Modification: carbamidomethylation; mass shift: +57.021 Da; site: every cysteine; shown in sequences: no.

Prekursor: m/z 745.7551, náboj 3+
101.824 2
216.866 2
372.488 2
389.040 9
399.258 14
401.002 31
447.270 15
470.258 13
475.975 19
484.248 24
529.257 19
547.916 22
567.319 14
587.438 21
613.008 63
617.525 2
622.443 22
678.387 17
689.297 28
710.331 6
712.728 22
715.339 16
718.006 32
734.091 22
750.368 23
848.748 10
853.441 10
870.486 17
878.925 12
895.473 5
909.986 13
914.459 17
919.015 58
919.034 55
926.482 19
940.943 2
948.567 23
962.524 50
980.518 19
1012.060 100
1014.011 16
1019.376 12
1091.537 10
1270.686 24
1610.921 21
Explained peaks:
1270.686,y12
1610.921,y16
870.486,y17^2+
919.015,y18^2+
962.524,y19^2+
1012.060,y20^2+
399.258,b4
914.459,y9-H2O
909.986,y18-H2O^2+
567.319,internal-PEVAAV
Candidate peptides:
- VLVSPEVAAVPLKDVDGQLASK | probable
Modified residues: none | Molecular formula: C100H171N25O32 | Calculated monoisotopic mass: 2234.2522 Da | Precursor error: -3.9 ppm | Bond coverage: 6 of 21 | Precursor neutral mass: 2234.243 Da | Stretches of unproven order: V1-L2, V7-V10, P11-K22

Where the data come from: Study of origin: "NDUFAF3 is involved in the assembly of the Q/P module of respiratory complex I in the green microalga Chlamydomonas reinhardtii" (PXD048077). Sample species: Chlamydomonas reinhardtii. The study asks how mitochondrial complex I, including the ferredoxin bridge and carbonic anhydrase domain, is assembled in Chlamydomonas reinhardtii, focusing on the assembly factor NDUFAF3. Mitochondria from a strain with C-terminally 3xFLAG-tagged NDUFAF3 were used for anti-FLAG immunoprecipitations, compared with wild-type mitochondria. Protein G immunoprecipitations with or without TYKY antibodies were also run, and interacting proteins were identified by mass spectrometry. The sample: material: purified mitochondria; extract: immunoprecipitation eluate. Protein digestion was performed with trypsin. Run on Q Exactive.